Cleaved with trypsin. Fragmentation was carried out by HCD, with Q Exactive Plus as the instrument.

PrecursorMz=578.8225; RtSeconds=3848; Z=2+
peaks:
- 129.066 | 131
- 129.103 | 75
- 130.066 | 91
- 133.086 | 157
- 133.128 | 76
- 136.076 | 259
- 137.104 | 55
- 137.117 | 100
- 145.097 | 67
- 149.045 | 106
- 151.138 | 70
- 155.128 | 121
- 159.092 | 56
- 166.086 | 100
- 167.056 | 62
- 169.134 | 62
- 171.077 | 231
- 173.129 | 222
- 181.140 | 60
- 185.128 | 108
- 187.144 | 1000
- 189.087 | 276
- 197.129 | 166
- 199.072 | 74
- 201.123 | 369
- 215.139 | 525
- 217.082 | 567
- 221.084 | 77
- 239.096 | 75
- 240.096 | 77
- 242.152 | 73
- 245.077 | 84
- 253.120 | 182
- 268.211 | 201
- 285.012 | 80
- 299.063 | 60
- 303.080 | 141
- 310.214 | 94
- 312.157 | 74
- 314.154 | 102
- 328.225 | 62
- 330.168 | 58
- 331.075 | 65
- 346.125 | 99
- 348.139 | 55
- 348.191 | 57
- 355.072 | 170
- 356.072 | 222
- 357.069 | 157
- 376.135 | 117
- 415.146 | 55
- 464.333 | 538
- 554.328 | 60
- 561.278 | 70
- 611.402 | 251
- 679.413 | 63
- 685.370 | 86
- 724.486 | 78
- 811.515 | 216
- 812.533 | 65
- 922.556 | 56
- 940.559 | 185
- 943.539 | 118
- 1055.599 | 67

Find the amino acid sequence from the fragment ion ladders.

For the precursor at m/z 578.8225 in charge state 2+, the neutral mass is 1155.630 Da.

y-ion ladder, read starting at the C-terminus, from H2O plus a proton (19.018):
y1 155.128: +136.110 = K(+8.01)
y2 268.211: +113.083 = L/I
y4 464.333: +196.122 = perhaps P + V (order unknown)
y5 611.402: +147.069 = F
y6 724.486: +113.084 = L/I
y7 811.515: +87.029 = S
y8 940.559: +129.044 = E
Beyond the last y ion, up to the whole peptide (MH+): 216.08 = perhaps C + L/I, or D + T, or E + S (order unknown)

b series | from N-terminus | start H+ (1.007):
b2 217.082: +216.075 = perhaps C + L/I, or D + T, or E + S (order unknown)
b3 346.125: +129.043 = E

These singly charged ions give only part of the sequence: [gap 216.075]ESLF[gap 196.122]LK[Label:13C(6)15N(2)]. Leu and Ile weigh the same, so both are written L.

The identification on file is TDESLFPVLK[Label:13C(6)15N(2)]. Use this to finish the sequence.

- TD: calculated 216.075, observed 216.075
- PV: calculated 196.121, observed 196.122
Its calculated mass is 1155.627 Da, and the precursor gives 1155.630.

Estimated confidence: 99%
Fragment assignments: 217.082: b2; 464.333: y4; 189.087: a2; 611.402: y5; 811.515: y7; 268.211: y2; 940.559: y8; 155.128: y1; 137.117: y1-H2O; 346.125: b3; 310.214: internal PVL; 724.486: y6; 199.072: b2-H2O; 312.157: internal ESL-H2O; 330.168: internal ESL; 348.191: internal SLF; 922.556: y8-H2O; 415.146: b4-H2O